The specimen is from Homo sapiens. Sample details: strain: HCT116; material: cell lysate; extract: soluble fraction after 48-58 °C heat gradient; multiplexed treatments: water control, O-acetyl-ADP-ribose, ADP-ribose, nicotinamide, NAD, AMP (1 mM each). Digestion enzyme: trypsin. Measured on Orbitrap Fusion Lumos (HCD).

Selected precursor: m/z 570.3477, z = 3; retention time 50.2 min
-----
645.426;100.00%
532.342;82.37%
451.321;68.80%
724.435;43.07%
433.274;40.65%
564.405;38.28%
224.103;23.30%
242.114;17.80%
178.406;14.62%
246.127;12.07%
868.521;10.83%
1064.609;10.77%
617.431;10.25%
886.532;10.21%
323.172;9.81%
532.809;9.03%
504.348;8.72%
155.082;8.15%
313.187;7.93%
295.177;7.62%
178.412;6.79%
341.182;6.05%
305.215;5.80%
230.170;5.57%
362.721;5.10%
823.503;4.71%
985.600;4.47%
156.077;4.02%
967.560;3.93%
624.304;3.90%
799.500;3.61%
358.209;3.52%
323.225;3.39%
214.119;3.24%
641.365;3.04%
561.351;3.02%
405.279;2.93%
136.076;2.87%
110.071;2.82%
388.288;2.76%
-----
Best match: (tmtpro)-QVIPGSVC(cam)LK(tmtpro)
Conf.: confident
PTMs: a TMTpro tag on the N-terminus, carbamidomethylation on C8 and a TMTpro tag on K10; Formula: C64[13C]14H135N15[15N]4O20S; Error: +0.6 ppm; Matched intensity: 84%; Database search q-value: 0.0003; Protein: RNA-binding protein 12 (RBM12, Q9NTZ6); Residues: 880-889; Organism: Homo sapiens; Neutral mass: 1708.021 Da; Cleavage: one end was not made by the enzyme
Fragment matches:
m/z 451.32: y1
m/z 564.41: y2
m/z 724.44: y3
m/z 362.72: y3++
m/z 823.50: y4
m/z 967.56: y6
m/z 1064.61: y7
m/z 532.81: y7++
m/z 433.27: b1
m/z 532.34: b2
m/z 645.43: b3
m/z 799.50: b5
m/z 886.53: b6
m/z 985.60: b7
m/z 868.52: b6-H2O
m/z 405.28: a1
m/z 504.35: a2
m/z 617.43: a3
m/z 155.08: int. PG
m/z 224.10: int. PGS-H2O
m/z 242.11: int. PGS
m/z 341.18: int. PGSV
m/z 305.22: tag ion